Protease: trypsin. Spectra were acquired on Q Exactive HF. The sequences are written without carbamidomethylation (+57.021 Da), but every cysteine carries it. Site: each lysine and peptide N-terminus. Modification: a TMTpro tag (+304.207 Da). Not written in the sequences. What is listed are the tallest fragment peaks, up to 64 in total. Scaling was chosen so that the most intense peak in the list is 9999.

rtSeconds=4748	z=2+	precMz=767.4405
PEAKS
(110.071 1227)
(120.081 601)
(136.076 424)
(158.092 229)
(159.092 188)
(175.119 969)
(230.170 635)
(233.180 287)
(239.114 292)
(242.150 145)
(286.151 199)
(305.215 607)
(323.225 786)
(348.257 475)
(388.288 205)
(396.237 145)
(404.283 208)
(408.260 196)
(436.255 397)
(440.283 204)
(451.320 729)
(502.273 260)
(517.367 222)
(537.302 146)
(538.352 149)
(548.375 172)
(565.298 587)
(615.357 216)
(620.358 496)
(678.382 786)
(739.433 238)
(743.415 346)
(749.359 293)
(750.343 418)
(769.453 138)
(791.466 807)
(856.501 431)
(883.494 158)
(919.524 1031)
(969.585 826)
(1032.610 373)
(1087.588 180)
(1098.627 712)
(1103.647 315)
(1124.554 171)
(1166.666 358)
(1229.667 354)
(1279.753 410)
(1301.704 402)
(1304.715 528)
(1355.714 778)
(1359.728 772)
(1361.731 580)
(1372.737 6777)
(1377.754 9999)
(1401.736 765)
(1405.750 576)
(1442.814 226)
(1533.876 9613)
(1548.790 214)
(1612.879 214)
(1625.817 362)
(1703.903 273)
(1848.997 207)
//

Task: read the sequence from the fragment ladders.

Neutral precursor mass: 1532.866 Da, from m/z 767.4405 at charge 2+.

y ladder, read from the C-terminal end, beginning with water plus a proton (19.018):
y1 175.119: +156.101 = R
y(n) 502.273: +327.154 = a gap (residues unknown)
y(n) 615.357: +113.084 = L/I
y(n) 743.415: +128.058 = Q
y(n) 856.501: +113.086 = L/I
y(n) 969.585: +113.084 = L/I
y(n) 1098.627: +129.042 = E
Remaining mass between the last y ion and MH+: 435.25 = M with the terminal +304.21

b series, read from the N-terminus, beginning at a proton (1.007):
b1 436.255: +435.248 = M with the terminal +304.21
b2 565.298: +129.043 = E
b3 678.382: +113.084 = L/I
b4 791.466: +113.084 = L/I
b5 919.524: +128.058 = Q
b6 1032.610: +113.086 = L/I
b7 1103.647: +71.037 = A
Delta mass, final b ion to full peptide (MH+ minus water): 412.22 = a gap (residues unknown)

b 1103.647 plus y 175.119 differs from the neutral mass plus two protons by 256.12 = a mass that would fit Q + Q

Partial sequence: MELLQLA[gap 256.12]R. L is written for L/I.

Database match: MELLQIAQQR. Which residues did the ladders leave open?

QQ accounts for the 256.12 gap (calc. 256.117).
The peptide's calculated mass is 1532.867 Da.

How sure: 99%
Assigned peaks:
  175.119 y1
  502.273 y4
  615.357 y5
  743.415 y6
  856.501 y7
  969.585 y8
  1098.627 y9
  436.255 b1
  565.298 b2
  678.382 b3
  791.466 b4
  919.524 b5
  1032.610 b6
  1103.647 b7
  158.092 y1-NH3
  286.151 y2-NH3
  408.260 a1
  537.302 a2
  1533.876 precursor
  305.215 tag ion